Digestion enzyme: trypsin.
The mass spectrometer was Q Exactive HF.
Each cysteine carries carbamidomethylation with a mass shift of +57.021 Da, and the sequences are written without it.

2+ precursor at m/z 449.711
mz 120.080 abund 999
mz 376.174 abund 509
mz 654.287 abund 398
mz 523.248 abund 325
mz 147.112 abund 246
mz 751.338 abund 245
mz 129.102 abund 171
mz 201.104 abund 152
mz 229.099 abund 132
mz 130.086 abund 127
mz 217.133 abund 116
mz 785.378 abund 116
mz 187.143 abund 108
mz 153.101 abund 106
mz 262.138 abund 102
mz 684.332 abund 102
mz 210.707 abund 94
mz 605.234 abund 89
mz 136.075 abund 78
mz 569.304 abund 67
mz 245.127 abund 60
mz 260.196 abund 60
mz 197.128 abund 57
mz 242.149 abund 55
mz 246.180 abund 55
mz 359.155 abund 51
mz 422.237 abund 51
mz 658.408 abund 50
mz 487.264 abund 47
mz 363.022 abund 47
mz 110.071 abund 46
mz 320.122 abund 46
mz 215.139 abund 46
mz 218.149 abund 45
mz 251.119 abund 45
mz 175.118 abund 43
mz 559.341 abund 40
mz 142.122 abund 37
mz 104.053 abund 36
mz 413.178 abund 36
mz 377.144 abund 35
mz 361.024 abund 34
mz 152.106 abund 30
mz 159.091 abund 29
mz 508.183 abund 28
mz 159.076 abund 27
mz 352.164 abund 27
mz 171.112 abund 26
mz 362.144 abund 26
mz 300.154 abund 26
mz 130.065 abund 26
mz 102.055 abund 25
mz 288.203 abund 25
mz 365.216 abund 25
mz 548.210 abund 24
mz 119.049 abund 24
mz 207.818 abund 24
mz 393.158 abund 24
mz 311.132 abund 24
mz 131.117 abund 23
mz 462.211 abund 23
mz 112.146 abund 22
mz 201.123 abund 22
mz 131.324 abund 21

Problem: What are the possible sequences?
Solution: FPMFNDK - almost certain

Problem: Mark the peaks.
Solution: F immonium (120.080) | y5 (654.287) | y4 (523.248) | y1 (147.112) | y6 (751.338) | y1-H2O (129.102) | internal PM-CO (201.104) | internal PM (229.099) | y1-NH3 (130.086) | a2 (217.133) | y2 (262.138) | internal PMFND (605.234) | b2 (245.127) | y3-NH3 (359.155) | M immonium (104.053) | internal FND (377.144) | internal MFND (508.183) | internal MFN (393.158)

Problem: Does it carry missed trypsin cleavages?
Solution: Zero.

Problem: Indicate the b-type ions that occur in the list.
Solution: b2.